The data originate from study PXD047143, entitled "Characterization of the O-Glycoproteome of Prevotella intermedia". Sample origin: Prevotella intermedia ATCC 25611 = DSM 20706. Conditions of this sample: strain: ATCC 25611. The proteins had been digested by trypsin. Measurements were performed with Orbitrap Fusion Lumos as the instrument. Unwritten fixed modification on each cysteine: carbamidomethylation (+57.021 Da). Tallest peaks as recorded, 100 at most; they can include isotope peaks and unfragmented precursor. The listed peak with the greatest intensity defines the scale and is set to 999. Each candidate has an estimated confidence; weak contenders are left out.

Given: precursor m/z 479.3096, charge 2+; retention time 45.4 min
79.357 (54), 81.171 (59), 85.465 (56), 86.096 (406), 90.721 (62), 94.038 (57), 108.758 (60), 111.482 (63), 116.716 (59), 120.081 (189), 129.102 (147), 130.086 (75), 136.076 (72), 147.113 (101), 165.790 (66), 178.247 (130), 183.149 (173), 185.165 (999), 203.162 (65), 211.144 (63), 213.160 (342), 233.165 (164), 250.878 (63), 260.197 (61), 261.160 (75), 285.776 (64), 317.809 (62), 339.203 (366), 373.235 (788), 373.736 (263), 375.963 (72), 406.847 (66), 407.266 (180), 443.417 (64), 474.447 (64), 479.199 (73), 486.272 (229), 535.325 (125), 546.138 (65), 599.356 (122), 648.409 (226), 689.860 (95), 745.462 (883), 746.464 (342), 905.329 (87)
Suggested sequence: IVPLQFLK
P(correct): 99%
Modifications: none
Elemental formula: C48H80N10O10
Theoretical neutral mass: 956.6059 Da
Precursor error: -1.3 ppm
Intensity explained: 80%
Backbone bonds with an ion: 6 of 7
Neutral mass: 956.605 Da
Order taken from the database: I1-V2
Peak identities: 86.096: imm L/I; 120.081: imm F; 129.102: y(1)-H2O+; 130.086: y(1)-NH3+; 147.113: y(1)+; 183.149: int PL-CO; 185.165: a(2)+; 211.144: int PL; 213.160: b(2)+; 233.165: int FL-CO; 260.197: y(2)+; 261.160: int FL; 339.203: int PLQ; 373.235: y(6)++; 373.736: y(6)++ 13C; 407.266: y(3)+; 486.272: int PLQF; 535.325: y(4)+; 599.356: int PLQFL; 648.409: y(5)+; 745.462: y(6)+; 746.464: y(6)+ 13C